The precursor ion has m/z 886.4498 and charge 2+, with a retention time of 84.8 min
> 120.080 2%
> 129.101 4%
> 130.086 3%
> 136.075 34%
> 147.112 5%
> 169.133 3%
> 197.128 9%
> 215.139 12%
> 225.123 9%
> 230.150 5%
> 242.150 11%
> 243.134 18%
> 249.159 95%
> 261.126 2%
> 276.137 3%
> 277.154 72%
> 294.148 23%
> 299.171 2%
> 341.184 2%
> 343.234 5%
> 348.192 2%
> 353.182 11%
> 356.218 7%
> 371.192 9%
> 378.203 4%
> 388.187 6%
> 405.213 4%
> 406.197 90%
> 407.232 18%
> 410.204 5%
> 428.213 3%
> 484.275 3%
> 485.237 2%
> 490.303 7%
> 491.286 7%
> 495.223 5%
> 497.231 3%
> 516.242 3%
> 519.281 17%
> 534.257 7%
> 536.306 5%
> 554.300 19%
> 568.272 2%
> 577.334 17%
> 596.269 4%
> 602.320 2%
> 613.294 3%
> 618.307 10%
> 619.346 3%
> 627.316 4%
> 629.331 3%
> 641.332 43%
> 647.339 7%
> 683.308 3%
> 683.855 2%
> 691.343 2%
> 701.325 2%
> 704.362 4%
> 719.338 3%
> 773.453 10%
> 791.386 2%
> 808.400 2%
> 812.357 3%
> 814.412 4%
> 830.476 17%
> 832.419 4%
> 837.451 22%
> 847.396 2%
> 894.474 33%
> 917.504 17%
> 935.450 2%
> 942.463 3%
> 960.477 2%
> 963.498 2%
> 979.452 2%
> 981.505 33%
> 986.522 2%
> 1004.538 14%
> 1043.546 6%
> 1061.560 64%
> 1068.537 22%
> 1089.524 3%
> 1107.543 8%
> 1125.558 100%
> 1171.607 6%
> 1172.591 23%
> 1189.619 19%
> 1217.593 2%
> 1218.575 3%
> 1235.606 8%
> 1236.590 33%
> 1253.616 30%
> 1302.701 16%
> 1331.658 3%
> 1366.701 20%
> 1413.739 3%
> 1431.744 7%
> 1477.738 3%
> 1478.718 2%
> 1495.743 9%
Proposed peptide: YLELQGSSGPVSFLM[Oxidation]K
ID confidence: high
Alternatives: none in contention
Mods: oxidation on M15
Formula: C80H126N18O25S
Theoretical neutral mass: 1770.8862 Da
Explained intensity: 90%
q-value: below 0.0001
Observed mass: 1770.885 Da
Order taken from the database: Y1-L2, P10-V11
Annotation: 1125.558 -> y11; 249.159 -> a2; 406.197 -> b3; 277.154 -> b2; 1061.560 -> y11-CH4SO; 641.332 -> y5; 136.075 -> imm. Y; 981.505 -> y9; 894.474 -> y8; 1236.590 -> y12-NH3; 1253.616 -> y12; 294.148 -> y2; 1068.537 -> y10; 837.451 -> y7; 1366.701 -> y13; 1189.619 -> y12-CH4SO; 554.300 -> y4; 243.134 -> int(LE); 407.232 -> y3; 917.504 -> y9-CH4SO; 577.334 -> y5-CH4SO; 519.281 -> b4; 830.476 -> y8-CH4SO; 1302.701 -> y13-CH4SO; 1004.538 -> y10-CH4SO; 215.139 -> int(LE-CO); 353.182 -> int(ELQ-H2O); 242.150 -> int(LQ); 618.307 -> y12-H2O²⁺; 773.453 -> y7-CH4SO; 197.128 -> int(PV); 371.192 -> int(ELQ); 225.123 -> int(LE-H2O); 1495.743 -> y14; 1107.543 -> y11-H2O; 1235.606 -> y12-H2O; 1431.744 -> y14-CH4SO; 647.339 -> b5; 356.218 -> int(LEL); 490.303 -> y4-CH4SO; 491.286 -> a4; 388.187 -> b3-H2O; 147.112 -> y1; 230.150 -> y2-CH4SO; 495.223 -> int(SFLM[Oxidation]); 343.234 -> y3-CH4SO; 704.362 -> b6; 378.203 -> a3; 129.101 -> y1-H2O; 627.316 -> y12²⁺; 130.086 -> y1-NH3; 169.133 -> int(PV-CO); 484.275 -> int(LELQ); 1477.738 -> y14-H2O; 276.137 -> y2-H2O; 619.346 -> a5; 629.331 -> b5-H2O; 428.213 -> int(ELQG); 299.171 -> int(LQG); 691.343 -> int(PVSFLM[Oxidation]); 120.080 -> imm. F; 683.855 -> y13²⁺; 341.184 -> int(SGPV); 935.450 -> b9; 1478.718 -> y14-NH3; 348.192 -> int(SFL); 963.498 -> y9-H2O; 261.126 -> int(LM[Oxidation]); 791.386 -> b7

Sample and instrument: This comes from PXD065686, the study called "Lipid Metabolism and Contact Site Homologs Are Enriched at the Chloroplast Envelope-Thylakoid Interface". Biological source: Lathyrus oleraceus. Experimental condition: material: chloroplast membrane fraction; extract: sucrose gradient membrane fraction, in-gel tryptic digest. Digestion of the proteins employed trypsin. The instrument was Orbitrap Eclipse.